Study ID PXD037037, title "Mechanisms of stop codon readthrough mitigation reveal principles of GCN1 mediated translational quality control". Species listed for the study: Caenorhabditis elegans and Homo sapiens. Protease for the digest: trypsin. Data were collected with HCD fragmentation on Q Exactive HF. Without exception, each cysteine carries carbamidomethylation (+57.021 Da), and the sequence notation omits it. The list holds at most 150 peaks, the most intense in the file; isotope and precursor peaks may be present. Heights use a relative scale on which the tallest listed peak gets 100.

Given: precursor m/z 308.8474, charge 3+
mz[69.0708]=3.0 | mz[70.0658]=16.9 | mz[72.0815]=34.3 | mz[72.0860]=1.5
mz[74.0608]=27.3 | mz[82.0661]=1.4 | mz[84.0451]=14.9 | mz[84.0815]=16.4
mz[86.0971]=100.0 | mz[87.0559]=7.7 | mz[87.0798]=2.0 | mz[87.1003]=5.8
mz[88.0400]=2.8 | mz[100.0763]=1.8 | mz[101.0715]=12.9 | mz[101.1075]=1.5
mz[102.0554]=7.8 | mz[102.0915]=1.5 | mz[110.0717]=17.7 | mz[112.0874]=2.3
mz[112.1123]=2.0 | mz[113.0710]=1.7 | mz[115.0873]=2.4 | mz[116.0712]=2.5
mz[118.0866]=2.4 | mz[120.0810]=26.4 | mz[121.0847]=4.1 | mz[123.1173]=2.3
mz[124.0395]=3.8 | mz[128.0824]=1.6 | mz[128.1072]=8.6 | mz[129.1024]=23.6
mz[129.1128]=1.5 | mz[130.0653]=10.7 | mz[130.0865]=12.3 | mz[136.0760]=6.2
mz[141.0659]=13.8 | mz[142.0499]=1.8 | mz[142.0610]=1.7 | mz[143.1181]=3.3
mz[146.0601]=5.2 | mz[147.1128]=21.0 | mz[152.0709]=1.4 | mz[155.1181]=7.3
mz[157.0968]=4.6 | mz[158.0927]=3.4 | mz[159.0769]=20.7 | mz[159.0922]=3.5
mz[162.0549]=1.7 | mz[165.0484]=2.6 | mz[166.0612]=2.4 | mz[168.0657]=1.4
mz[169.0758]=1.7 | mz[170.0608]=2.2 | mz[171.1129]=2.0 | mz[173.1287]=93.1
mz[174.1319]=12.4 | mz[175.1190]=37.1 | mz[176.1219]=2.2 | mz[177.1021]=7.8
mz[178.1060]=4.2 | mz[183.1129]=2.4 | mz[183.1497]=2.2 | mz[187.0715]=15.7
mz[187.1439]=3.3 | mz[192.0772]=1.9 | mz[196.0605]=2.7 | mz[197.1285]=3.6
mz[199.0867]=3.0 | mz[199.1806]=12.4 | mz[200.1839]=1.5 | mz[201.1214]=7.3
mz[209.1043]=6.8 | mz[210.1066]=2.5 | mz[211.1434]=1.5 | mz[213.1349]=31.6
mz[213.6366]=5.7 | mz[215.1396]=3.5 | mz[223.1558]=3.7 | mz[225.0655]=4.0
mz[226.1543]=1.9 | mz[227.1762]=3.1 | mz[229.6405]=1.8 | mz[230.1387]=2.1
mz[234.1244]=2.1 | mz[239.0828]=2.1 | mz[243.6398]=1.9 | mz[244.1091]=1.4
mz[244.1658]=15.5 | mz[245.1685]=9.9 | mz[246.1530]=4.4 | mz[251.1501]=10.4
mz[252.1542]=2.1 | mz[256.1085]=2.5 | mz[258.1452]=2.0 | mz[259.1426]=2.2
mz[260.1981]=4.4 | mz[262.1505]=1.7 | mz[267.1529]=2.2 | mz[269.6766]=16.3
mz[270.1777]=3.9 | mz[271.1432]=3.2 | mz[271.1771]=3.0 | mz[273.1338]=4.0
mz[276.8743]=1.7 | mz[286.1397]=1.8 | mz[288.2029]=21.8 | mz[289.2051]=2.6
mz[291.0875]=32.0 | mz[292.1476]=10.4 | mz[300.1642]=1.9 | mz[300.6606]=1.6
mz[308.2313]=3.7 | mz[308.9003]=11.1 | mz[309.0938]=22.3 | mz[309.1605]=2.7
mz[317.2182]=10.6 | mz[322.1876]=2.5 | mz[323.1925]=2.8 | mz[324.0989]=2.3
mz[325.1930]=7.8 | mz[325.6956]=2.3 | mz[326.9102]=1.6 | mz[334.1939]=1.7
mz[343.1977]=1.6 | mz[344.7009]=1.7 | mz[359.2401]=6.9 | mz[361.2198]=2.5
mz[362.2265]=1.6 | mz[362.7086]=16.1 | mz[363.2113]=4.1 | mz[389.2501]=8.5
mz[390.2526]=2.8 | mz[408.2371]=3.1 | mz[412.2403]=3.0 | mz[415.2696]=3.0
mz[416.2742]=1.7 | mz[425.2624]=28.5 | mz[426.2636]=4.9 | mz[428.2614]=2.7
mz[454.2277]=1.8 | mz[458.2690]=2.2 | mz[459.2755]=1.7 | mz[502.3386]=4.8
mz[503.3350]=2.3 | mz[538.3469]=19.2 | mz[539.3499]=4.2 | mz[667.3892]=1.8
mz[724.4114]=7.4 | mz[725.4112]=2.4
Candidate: SLGLEHLR, 0.85 / SLGELHLR, 0.10
Chemical formula: C40H69N13O12 | Calculated monoisotopic mass: 923.5189 Da | Mass error: +1.6 ppm | Share of listed intensity explained: 39% | Cleavages seen: 5 of 7 | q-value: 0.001 | Taxon: Homo sapiens | Observed mass: 923.520 Da | Stretches of unproven order: S1-L2, L4-E5
Identified fragments for the leading candidate: 86.10 = imm. L/I, 173.13 = a2, 175.12 = y1, 213.13 = y3++, 425.26 = y3, 288.20 = y2, 110.07 = imm. H, 362.71 = y6++, 84.05 = imm. E-H2O, 174.13 = a2 iso1, 102.06 = imm. E, 325.19 = y5-H2O++, 724.41 = y6, 201.12 = b2, 87.10 = imm. L/I iso1, 213.64 = y3++ iso1, 426.26 = y3 iso1, 363.21 = y6++ iso1, 158.09 = y1-NH3, 408.24 = y3-NH3, 271.18 = y2-NH3, 289.21 = y2 iso1, 183.11 = b2-H2O, 725.41 = y6 iso1, 112.09 = imm. R-NH3, 325.70 = y5-H2O++ iso1, 176.12 = y1 iso1, 258.15 = b3, 667.39 = y5, 129.11 = imm. R